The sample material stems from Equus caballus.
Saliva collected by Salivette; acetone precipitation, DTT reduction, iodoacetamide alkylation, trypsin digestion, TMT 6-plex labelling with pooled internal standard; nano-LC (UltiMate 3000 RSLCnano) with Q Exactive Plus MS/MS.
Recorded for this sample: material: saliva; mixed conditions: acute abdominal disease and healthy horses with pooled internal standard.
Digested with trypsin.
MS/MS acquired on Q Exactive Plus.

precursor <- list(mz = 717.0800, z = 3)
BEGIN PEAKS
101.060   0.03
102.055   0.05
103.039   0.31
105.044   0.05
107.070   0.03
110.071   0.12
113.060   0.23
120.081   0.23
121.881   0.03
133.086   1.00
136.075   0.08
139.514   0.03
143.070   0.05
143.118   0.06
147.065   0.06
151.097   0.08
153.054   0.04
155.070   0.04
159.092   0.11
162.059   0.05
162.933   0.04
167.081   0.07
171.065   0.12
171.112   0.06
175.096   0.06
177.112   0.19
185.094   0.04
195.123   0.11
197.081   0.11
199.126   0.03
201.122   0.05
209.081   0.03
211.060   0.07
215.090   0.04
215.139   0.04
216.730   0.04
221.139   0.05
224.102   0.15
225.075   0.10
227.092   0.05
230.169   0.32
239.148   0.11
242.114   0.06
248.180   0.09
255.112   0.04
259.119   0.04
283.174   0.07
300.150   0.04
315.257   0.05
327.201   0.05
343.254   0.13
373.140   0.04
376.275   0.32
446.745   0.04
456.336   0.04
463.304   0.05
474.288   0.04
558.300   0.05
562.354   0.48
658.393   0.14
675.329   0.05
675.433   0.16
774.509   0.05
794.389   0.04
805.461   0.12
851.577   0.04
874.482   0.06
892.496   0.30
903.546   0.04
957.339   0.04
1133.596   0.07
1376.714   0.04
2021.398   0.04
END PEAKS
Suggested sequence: [TMT6plex]-LISDFSPSGLEVIWK[TMT6plex]
Certainty: almost certain
Modified residues: a TMT 6/10/11-plex tag on the N-terminus and a TMT 6/10/11-plex tag on K15
Formula: C96[13C]8H163N19[15N]2O27
Calculated monoisotopic mass: 2148.2236 Da
Bonds covered: 11 of 14
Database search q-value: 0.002
Neutral mass: 2148.218 Da
Termini: one end was not made by the enzyme
Fragment matches:
376.28  y1
562.35  y2
675.43  y3
774.51  y4
903.55  y5
343.25  b1
456.34  b2
658.39  b4
805.46  b5
892.50  b6
1133.60  b9
874.48  b6-H2O
315.26  a1
224.10  internal PSG-H2O
242.11  internal PSG
102.06  immonium E
120.08  immonium F
159.09  immonium W
230.17  intact tag